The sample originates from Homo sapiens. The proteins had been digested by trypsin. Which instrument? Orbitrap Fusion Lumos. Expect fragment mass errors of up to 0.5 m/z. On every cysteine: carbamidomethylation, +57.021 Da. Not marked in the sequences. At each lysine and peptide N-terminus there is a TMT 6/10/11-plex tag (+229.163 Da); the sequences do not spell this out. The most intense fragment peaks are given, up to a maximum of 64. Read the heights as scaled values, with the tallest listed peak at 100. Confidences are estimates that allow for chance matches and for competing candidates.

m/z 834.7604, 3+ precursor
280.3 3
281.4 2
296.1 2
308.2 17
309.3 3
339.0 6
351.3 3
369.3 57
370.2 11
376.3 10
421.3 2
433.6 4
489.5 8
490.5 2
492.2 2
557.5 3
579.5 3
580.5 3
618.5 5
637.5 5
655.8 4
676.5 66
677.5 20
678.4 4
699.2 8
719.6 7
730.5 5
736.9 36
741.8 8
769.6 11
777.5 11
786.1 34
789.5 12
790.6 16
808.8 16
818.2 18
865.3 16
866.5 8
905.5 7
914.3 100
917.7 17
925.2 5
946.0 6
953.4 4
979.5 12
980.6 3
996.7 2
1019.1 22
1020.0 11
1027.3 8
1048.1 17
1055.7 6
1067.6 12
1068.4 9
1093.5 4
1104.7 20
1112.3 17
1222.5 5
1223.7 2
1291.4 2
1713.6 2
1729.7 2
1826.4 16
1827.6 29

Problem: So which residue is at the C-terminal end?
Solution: It is arginine (R).

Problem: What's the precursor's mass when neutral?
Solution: From (m/z − 1.00728) × 3 we get 2501.259 Da.

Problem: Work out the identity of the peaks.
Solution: 369.3: y3, 579.5: y5, 676.5: y6, 339.0: y6(2+), 789.5: y7, 917.7: y8, 557.5: y10(2+), 866.5: b5, 979.5: b6, 1093.5: b7, 1222.5: b8, 1713.6: b12, 914.3: b13(2+), 351.3: y3-H2O, 808.8: b12-H3PO4(2+), 865.3: b13-H3PO4(2+), 370.2: y3+i, 677.5: y6+i, 980.6: b6+i, 1223.7: b8+i

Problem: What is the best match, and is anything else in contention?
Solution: MYENVLNES(+79.97)PVQLPPLPPR (0.99)

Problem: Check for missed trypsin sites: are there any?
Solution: No, none.